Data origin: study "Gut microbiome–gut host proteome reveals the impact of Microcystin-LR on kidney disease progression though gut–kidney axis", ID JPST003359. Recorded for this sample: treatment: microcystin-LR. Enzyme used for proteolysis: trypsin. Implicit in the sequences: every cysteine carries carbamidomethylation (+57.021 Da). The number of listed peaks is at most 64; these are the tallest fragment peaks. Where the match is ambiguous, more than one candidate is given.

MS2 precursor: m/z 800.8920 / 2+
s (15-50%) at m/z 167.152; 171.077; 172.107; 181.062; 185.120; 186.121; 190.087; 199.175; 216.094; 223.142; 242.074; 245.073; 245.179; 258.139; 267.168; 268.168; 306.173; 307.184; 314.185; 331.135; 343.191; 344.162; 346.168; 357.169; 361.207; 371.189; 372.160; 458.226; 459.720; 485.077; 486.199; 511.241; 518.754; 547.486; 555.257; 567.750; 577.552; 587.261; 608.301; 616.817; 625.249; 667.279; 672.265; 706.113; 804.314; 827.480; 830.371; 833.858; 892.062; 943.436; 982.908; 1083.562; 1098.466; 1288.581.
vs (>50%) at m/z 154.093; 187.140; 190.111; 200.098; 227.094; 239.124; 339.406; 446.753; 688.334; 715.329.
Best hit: QAIMTILDQEPDAR (prob. 90%)
Formula: C67H113N19O24S
Precursor mass error: -14.5 ppm
Matched intensity: 14%
Backbone bonds with an ion: 7 of 13
Order taken from the database: Q1-A2, M4-I6, P11-R14
Annotated peaks: 458.226 y4; 587.261 y5; 715.329 y6; 830.371 y7; 943.436 y8; 1288.581 y11; 200.098 b2; 344.162 y3-17; 172.107 a2